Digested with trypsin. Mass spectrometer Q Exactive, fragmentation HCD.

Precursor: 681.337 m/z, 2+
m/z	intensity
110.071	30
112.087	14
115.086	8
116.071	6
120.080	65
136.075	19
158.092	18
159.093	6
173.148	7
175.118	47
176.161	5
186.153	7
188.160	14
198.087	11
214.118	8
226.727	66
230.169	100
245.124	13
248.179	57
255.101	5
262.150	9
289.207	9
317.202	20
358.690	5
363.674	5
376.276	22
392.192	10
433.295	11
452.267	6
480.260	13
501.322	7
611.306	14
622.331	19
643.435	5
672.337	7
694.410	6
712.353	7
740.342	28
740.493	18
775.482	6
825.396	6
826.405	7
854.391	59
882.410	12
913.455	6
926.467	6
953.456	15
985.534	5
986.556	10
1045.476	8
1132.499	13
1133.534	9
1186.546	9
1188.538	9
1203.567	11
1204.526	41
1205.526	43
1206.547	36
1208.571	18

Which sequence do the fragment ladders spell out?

The 2+ precursor ion, m/z 681.337, has neutral mass 1360.659 Da.

y ladder, read from the C-terminal end, beginning with water plus a proton (19.018):
y1 175.118: +156.100 = R
y2 262.150: +87.032 = S
y? 622.331: +360.181 = a stretch of undetermined residues
y? 882.410: +260.079 = a gap that fits E + M (order open)
y? 1045.476: +163.066 = Y
What is left from the last y ion to MH+: 316.19 = S with the terminal +229.16

b ions, from the N-terminus, starting at a proton (1.007):
b1 317.202: +316.195 = S with the terminal +229.16
b2 480.260: +163.058 = Y
b3 611.306: +131.046 = M
b4 740.342: +129.036 = E
b5 854.391: +114.049 = N
b6 953.456: +99.065 = V
Between the last b ion and the whole peptide (MH+ - H2O): 390.20 = a stretch of undetermined residues

b 953.456 plus y 262.150 differs from the neutral mass plus two protons by 147.07 = F

matched_peptide = [TMT6plex]-SYMENVFSR; calculated_mass = 1360.665 Da.

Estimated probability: 0.99
Assigned peaks:
mz,ion
175.118,y1
262.150,y2
622.331,y5
882.410,y7
1045.476,y8
317.202,b1
480.260,b2
611.306,b3
740.342,b4
854.391,b5
953.456,b6
158.092,y1-NH3
245.124,y2-NH3
392.192,y3-NH3
289.207,a1
452.267,a2
712.353,a4
826.405,a5
672.337,precursor-H2O²⁺
112.087,imm R-NH3
120.080,imm F
136.075,imm Y
230.169,intact tag